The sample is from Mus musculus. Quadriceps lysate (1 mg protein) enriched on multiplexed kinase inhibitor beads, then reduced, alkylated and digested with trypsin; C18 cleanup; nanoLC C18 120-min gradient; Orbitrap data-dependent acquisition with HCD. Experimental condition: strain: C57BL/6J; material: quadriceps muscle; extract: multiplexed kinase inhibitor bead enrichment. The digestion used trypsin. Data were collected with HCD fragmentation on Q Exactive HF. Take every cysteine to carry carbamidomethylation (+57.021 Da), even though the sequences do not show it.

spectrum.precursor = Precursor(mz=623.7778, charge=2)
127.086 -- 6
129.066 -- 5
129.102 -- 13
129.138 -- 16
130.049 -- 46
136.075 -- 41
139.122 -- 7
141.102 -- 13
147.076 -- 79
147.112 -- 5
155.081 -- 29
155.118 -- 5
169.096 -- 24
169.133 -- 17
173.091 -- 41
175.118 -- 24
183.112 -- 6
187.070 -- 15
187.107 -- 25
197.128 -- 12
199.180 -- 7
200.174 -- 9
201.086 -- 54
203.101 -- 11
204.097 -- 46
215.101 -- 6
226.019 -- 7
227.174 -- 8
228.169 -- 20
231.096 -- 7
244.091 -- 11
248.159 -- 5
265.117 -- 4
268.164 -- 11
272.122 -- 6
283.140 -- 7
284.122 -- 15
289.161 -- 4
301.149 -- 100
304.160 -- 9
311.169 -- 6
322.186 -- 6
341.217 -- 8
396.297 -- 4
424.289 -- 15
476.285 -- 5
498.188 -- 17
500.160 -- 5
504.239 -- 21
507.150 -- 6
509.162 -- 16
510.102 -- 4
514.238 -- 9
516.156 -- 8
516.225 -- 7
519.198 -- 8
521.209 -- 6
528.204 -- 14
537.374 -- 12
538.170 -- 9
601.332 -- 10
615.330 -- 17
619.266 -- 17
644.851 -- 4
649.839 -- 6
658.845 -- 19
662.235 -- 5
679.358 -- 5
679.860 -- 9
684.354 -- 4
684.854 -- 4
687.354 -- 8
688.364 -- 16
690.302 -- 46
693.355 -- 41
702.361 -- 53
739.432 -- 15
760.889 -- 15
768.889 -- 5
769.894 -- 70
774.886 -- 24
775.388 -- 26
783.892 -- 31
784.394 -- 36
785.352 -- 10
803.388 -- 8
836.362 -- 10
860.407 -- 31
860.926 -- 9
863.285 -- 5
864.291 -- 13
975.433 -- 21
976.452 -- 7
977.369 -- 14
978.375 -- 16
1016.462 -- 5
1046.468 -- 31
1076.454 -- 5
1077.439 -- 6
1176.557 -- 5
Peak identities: 175.118: y1; 304.160: y2; 504.239: y4; 619.266: y5; 690.302: y6; 803.388: y7; 860.407: y8; 975.433: y9; 1046.468: y10; 201.086: b2; 272.122: b3; 173.091: a2
Matches: {"AEADGLADAEER": "99%"}
PTMs: none | Chemical formula: C49H79N15O23 | Calculated mass: 1245.5473 Da | Error: -5.0 ppm | Share of listed intensity explained: 19% | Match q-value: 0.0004 | Precursor neutral mass: 1245.541 Da | Specificity: one end was not made by the enzyme